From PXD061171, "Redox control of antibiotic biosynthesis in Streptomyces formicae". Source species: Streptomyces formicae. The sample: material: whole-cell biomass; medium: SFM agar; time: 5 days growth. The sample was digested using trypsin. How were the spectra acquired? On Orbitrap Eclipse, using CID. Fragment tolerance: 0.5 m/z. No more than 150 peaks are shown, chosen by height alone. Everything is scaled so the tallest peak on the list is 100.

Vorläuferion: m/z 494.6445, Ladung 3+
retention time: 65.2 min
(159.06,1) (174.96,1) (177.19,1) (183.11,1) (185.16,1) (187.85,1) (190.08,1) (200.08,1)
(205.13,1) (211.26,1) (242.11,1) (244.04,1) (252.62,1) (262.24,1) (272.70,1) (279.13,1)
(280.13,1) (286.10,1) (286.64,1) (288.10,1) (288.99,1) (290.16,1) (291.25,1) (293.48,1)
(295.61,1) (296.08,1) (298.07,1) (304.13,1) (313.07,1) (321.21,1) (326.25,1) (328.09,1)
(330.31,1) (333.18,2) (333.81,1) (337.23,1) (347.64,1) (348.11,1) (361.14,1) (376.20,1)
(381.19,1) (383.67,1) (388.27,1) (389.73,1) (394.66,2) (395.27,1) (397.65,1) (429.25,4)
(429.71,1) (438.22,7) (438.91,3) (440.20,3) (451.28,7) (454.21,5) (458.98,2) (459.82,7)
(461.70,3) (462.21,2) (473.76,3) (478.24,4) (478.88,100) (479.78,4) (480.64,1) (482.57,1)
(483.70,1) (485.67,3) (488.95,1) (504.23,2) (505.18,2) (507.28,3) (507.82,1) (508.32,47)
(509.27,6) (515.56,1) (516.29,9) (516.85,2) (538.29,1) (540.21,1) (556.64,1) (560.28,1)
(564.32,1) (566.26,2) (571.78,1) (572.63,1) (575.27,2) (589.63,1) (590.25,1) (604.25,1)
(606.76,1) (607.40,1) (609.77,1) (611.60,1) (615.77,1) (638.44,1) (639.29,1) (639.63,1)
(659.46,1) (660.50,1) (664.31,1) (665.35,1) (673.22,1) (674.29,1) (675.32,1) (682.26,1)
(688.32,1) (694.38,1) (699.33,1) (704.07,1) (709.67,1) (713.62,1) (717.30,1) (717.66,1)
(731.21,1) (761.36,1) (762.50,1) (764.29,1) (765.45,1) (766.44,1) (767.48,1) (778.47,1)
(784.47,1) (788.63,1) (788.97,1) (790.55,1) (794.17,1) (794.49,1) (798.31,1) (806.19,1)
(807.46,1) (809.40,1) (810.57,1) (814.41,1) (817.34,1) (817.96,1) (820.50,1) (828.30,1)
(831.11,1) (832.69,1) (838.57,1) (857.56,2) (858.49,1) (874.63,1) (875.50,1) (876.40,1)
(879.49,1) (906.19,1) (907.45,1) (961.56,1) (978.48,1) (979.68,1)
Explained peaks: 394.66: b5(2+) | 438.22: b6(2+) | 451.28: y1 | 461.70: y6(2+) | 478.88: b7-H2O(2+) | 507.28: b8-H2O(2+) | 508.32: y2 | 509.27: y2 M+1 | 516.29: b8(2+) | 857.56: b6-H2O | 858.49: b6-H2O M+1
Peptide call: [TMTpro]-AAIVESVGK[TMTpro]
Est. probability: 99%
Molecular formula: C54[13C]14H118N12[15N]4O19 | Calculated monoisotopic mass: 1480.9110 Da | Explained intensity: 64% | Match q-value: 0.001 | Source protein: 2-deoxy-scyllo-inosamine dehydrogenase (KY5_1812, A0A291Q4W5) | Neutral mass: 1480.912 Da